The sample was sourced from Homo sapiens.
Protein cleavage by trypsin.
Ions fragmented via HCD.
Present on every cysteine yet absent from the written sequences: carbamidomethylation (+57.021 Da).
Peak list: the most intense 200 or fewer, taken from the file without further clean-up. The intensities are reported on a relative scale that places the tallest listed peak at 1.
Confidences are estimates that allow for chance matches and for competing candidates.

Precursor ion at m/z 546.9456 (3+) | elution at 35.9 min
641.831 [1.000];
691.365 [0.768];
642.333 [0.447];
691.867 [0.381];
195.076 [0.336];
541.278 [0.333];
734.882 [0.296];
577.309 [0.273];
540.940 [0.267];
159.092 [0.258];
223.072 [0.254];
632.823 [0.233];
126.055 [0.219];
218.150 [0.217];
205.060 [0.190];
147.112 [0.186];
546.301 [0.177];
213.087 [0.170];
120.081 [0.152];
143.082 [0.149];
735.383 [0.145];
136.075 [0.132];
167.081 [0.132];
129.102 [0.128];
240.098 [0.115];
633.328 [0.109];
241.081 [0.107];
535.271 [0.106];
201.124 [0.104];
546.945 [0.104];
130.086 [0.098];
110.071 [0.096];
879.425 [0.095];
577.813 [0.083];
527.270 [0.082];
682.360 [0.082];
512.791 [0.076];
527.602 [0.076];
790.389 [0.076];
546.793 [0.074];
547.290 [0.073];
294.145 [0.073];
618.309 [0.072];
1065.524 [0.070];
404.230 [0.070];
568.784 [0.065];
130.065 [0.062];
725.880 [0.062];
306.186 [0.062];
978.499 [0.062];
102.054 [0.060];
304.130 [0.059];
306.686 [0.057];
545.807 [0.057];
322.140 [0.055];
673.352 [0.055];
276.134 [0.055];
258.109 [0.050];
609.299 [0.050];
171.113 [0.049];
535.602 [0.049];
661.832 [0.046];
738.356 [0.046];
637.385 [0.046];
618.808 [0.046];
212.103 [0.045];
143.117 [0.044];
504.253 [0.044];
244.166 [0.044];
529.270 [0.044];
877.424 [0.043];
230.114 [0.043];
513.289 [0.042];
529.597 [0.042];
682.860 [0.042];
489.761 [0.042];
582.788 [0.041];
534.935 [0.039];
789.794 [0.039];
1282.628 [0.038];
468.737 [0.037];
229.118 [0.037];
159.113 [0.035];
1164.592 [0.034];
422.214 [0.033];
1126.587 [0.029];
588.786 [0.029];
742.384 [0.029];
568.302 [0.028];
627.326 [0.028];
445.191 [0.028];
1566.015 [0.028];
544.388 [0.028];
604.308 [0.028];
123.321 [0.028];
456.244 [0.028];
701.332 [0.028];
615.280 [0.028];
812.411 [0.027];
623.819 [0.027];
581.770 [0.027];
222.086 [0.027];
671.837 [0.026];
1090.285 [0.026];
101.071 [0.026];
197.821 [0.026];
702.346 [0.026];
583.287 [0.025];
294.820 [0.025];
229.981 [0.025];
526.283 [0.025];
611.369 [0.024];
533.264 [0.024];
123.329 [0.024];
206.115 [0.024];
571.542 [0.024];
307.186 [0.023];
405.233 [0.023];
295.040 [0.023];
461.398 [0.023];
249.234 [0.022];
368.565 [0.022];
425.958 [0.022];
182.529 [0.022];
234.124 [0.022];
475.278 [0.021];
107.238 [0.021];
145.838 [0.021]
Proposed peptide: (ac)-QSVEEIVRDHWAK
Certainty: 0.99
PTMs: acetylation on the N-terminus; Molecular formula: C72H111N21O23; Calculated mass: 1637.8162 Da; Error: -0.7 ppm; Cleavages seen: 10 of 12; Order taken from the database: R8-H10
Peak annotations:
y1	147.112
y2	218.150
y3	404.230
y6	812.411
y7^2	456.244
y8^2	512.791
y9^2	577.309
y10^2	641.831
y11^2	691.365
y12^2	734.882
b2	258.109
b10^2	618.309
y1-H2O	129.102
y1-NH3	130.086
y2-NH3	201.124
y9-H2O^2	568.302
y10-H2O^2	632.823
y11-H2O^2	682.360
y12-H2O^2	725.880
b2-H2O	240.098
b2-NH3	241.081
b10-H2O^2	609.299
b11-H2O^2	702.346
b12-NH3^2	738.356
a1	143.082
a2	230.114
p-H2O^3	540.940
p^3	546.945
internal-VE	229.118
internal-SVEE	445.191
Q immonium	101.071
E immonium	102.054
H immonium	110.071
W immonium	159.092
y3 M+1	405.233
y8^2 M+1	513.289
p-H2O^3 M+1	541.278
y9^2 M+1	577.813
b10^2 M+1	618.808
y10-H2O^2 M+1	633.328
y10^2 M+1	642.333
y11-H2O^2 M+1	682.860
y11^2 M+1	691.867
y12^2 M+1	735.383